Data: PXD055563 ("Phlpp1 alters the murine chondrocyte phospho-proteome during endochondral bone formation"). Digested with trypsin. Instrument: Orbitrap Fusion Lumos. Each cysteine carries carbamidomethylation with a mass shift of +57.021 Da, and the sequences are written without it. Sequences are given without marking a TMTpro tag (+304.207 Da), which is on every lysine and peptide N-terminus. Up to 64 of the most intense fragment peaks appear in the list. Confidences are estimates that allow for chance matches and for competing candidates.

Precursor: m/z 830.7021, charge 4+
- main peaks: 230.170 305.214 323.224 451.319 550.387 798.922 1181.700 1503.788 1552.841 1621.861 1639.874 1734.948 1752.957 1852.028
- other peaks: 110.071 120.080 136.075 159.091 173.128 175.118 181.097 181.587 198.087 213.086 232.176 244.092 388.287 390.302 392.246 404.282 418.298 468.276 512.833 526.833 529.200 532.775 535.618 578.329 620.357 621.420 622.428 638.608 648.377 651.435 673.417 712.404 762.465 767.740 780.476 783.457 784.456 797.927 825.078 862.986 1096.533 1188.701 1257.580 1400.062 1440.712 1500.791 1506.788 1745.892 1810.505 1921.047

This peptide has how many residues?
22 residues in total.

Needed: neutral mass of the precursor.
Take the m/z, subtract 1.00728, multiply what remains by 4, and you get 3318.779 Da.

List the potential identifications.
SLDKENQESLVSLNEGGMETVK (confidence 0.99)

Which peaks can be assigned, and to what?
mz,ion
451.319,y_1+
550.387,y_2+
651.435,y_3+
780.476,y_4+
392.246,b_1+
620.357,b_3+
526.833,b_4++
1181.700,b_5+
648.377,b_6++
712.404,b_7++
1552.841,b_8+
1639.874,b_9+
1752.957,b_10+
1852.028,b_11+
762.465,y_4-H2O+
1621.861,b_9-H2O+
1734.948,b_10-H2O+
1921.047,b_12-H2O+
244.092,int. EN
305.214,whole tag

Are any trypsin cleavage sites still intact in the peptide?
Missed sites: 1, after K4.